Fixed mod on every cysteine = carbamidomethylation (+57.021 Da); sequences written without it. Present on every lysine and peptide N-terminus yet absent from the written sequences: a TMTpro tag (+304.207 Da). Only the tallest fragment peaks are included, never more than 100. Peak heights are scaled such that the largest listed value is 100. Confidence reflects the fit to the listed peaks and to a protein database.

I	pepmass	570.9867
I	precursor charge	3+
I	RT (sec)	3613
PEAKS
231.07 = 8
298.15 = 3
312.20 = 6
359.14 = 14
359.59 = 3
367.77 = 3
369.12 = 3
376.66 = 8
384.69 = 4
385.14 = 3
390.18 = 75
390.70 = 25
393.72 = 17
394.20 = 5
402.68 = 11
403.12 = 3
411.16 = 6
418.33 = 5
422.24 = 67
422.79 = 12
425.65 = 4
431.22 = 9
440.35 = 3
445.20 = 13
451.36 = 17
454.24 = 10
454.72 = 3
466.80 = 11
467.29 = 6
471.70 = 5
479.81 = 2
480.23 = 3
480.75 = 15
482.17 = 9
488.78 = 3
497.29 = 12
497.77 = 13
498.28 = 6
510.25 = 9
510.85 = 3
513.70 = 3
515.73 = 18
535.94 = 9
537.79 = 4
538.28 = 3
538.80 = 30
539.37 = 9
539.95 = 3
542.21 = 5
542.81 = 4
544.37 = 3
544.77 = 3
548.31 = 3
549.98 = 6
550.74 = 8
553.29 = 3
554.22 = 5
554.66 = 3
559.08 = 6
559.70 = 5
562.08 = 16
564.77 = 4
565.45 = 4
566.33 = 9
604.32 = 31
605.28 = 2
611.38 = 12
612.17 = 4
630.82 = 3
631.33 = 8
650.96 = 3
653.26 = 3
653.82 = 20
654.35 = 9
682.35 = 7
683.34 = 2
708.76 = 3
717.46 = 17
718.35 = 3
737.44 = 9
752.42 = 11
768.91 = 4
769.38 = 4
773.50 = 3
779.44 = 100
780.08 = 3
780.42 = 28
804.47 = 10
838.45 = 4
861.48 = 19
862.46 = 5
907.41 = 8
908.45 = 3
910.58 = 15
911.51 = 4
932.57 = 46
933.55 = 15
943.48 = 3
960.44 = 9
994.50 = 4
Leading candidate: IGELSGAPAEAVHR, 0.99
Monoisotopic mass: 1709.9385 Da
Intensity explained: 40%
Cleavages seen: 11 of 13
Protein match: Transglutaminase-like enzyme, putative cysteine protease (KY5_2076, A0A291Q6M9)
Position in protein: 704-717
Measured neutral mass: 1709.938 Da
Labelled peaks:
ion	m/z
y2	312.20
y7(2+)	390.18
b1	418.33
y9(2+)	454.24
b7(2+)	466.80
y4	482.17
y10(2+)	497.77
b3	604.32
b3 iso1	605.28
y5	611.38
y6	682.35
y6 iso1	683.34
b4	717.46
b4 iso1	718.35
b13(2+)	768.91
y7	779.44
b5	804.47
b6	861.48
b6 iso1	862.46
y9	907.41
y9 iso1	908.45
b7	932.57
b7 iso1	933.55
y10	994.50

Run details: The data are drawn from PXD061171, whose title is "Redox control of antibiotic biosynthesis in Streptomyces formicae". Source species: Streptomyces formicae. Sample details: material: whole-cell biomass; medium: SFM agar; time: 5 days growth. The proteins had been digested by trypsin. Spectra from Orbitrap Eclipse, fragmentation method CID. Fragments were measured at unit resolution, so match them within 0.5 m/z.